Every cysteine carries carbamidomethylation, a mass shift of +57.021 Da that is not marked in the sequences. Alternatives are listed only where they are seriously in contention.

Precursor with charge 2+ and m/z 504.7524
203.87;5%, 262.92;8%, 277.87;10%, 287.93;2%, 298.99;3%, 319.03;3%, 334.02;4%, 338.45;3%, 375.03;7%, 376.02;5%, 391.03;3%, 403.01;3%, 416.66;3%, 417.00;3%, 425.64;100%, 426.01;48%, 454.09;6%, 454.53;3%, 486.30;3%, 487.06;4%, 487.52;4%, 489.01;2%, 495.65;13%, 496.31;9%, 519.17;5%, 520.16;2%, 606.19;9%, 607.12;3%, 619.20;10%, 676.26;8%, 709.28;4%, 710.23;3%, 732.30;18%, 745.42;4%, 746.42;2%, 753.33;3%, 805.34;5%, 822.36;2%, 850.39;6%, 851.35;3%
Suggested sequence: TGPFSSIDGK
Certainty: 99%
Mods: none; Molecular formula: C44H69N11O16; Calculated monoisotopic mass: 1007.4924 Da; Bond coverage: 7 of 9; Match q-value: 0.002; Order not fixed by the main ion series: S6-I7, G9-K10
Interpreted peaks:
* 319.03 = y3
* 375.03 = a4
* 403.01 = b4
* 425.64 = y8++
* 454.09 = y9++
* 495.65 = precursor-H2O++
* 519.17 = y5
* 520.16 = y5 13C
* 606.19 = y6
* 607.12 = y6 13C
* 753.33 = y7
* 805.34 = b8
* 850.39 = y8
* 851.35 = y8 13C

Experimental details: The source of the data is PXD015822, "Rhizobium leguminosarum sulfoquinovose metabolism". The origin of the sample is Rhizobium cf. leguminosarum. Sample conditions: material: whole cell lysate; treatment: sulfoquinovose. Digestion was done with trypsin. Spectra were recorded on LTQ Orbitrap Elite using CID fragmentation. Fragment tolerance: 0.5 m/z.